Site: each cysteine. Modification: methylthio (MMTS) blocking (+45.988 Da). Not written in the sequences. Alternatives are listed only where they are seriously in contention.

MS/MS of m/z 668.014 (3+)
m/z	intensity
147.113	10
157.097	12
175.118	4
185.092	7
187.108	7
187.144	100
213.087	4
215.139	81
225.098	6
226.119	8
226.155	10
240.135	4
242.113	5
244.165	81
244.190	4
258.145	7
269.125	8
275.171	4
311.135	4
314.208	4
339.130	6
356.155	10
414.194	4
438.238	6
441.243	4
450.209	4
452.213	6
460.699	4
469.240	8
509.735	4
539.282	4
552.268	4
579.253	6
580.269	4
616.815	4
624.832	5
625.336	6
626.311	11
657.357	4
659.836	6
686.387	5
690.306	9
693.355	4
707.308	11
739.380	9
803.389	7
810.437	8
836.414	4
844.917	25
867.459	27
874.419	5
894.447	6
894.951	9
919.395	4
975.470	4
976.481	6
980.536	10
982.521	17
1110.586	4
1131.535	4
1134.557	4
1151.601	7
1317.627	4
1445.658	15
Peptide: TLVPQSHEQPDLVQADPK
Est. probability: 0.90
Close rivals: none
Modified residues: none; Molecular formula: C87H140N24O30; Calculated mass: 2001.0167 Da; Share of listed intensity explained: 62%; Cleavages seen: 7 of 17; Source protein: Arylsulfatase B-like (LOC103517846, A0A1S3DG86); Protein positions: 527-544; Organism: Diaphorina citri; Observed mass: 2001.020 Da
What each peak is: 147.113 [y1] | 185.092 [internal PD-CO] | 187.144 [a2] | 213.087 [internal PD] | 215.139 [b2] | 225.098 [internal SH] | 226.119 [internal PQ] | 226.155 [y2-H2O] | 244.165 [y2] | 314.208 [b3] | 450.209 [internal PQSH] | 579.253 [internal PQSHE] | 657.357 [y6] | 707.308 [internal PQSHEQ] | 844.917 [y15++] | 867.459 [y8-H2O] | 894.447 [y16++] | 894.951 [y16++ isotope] | 982.521 [y9] | 1110.586 [y10]

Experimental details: Sample: Diaphorina citri. The protease used was trypsin. Instrument for these spectra: Q Exactive.